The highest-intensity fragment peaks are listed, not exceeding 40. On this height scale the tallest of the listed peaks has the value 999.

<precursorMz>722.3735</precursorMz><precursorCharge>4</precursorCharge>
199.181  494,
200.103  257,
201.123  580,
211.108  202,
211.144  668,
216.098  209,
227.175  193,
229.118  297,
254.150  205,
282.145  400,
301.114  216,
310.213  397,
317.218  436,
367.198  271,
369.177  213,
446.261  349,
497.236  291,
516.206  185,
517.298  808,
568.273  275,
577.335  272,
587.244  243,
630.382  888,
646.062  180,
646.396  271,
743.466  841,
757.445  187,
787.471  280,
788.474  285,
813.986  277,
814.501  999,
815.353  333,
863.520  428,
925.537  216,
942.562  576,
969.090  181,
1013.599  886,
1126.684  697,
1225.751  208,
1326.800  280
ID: EVASQANDAAGDGTTTATVLAQAIIAEGLK
Match probability: 0.90
Mods: none; Molecular formula: C121H204N34O47; Monoisotopic mass: 2885.4618 Da; Explained intensity: 72%; Bond coverage: 13 of 29; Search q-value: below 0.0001; Precursor neutral mass: 2885.465 Da; Residues whose order the peaks leave open: E1-V2, A3-D8, A9-A17, G28-K30
Peak assignments:
317.218 → y3
446.261 → y4
517.298 → y5
630.382 → y6
743.466 → y7
814.501 → y8
942.562 → y9
1013.599 → y10
1126.684 → y11
1225.751 → y12
1326.800 → y13
229.118 → b2
815.353 → b8
925.537 → y9-NH3
211.108 → b2-H2O
282.145 → b3-H2O
369.177 → b4-H2O
497.236 → b5-H2O
568.273 → b6-H2O
201.123 → a2
199.181 → int. II-CO
200.103 → int. QA
216.098 → int. SQ
227.175 → int. II
301.114 → int. AND

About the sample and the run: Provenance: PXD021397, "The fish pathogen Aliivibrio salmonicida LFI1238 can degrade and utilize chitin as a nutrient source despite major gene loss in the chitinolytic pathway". The sample was obtained from Aliivibrio salmonicida LFI1238. Recorded for this sample: strain: LFI1238; medium: minimal medium with 1% beta-chitin as sole carbon source; time: mid-exponential phase. The proteins were cleaved with trypsin. Recorded with HCD fragmentation (instrument: Q Exactive).